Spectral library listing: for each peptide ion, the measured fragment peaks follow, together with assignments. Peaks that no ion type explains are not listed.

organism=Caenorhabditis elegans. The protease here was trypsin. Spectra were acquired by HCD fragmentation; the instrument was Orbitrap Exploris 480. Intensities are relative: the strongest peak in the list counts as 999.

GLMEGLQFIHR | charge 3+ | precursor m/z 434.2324
120.080	115	immonium F
143.117	999	a2
171.112	201	b2
175.118	219	y1
187.071	47	internal EG
233.094	169	internal ME-28
242.148	28	internal LQ
261.089	135	internal ME
295.149	25	y2-17
299.170	65	internal GLQ
312.176	205	y2
318.110	145	internal MEG
342.186	75	y5-17^2
350.696	30	y5^2
425.261	153	y3
428.211	22	internal EGLQ
491.265	122	y8-18^2
500.270	72	y8^2
565.792	43	y9^2
572.327	349	y4
683.360	67	y5-17
700.383	275	y5
813.474	22	y6
870.492	248	y7
999.526	75	y8
Confidence in the match: 99%

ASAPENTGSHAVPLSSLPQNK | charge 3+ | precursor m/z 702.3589
129.102	87	y1-18
131.081	181	y2^2
141.065	210	b2-18
159.076	210	b2
183.148	181	internal PL-28
211.143	92	internal PL
212.102	513	b3-18
226.117	93	internal PQ
227.101	116	internal PE
261.155	102	y2
341.145	96	internal PEN
469.237	129	y4-17
486.265	804	y4
492.276	485	y9^2
625.986	130	y18^3
626.317	170	y18^3 isotope
686.377	126	y6
773.409	377	y7
825.434	107	y16^2
825.931	120	y16^2 isotope
886.498	83	y8
889.951	111	y17^2
938.475	586	y18^2
983.545	999	y9
Confidence in the match: 99%

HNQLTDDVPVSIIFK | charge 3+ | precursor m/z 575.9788
120.080	353	immonium F
130.086	115	y1-17
147.113	167	y1
252.107	159	b2
294.180	167	y2
332.109	133	internal TDD
380.168	172	b3
397.243	214	internal PVSI
402.253	794	y7^2
493.251	265	b4
607.381	374	y5
706.446	165	y6
803.504	917	y7
824.348	999	b7
923.426	157	b8
Confidence in the match: 99%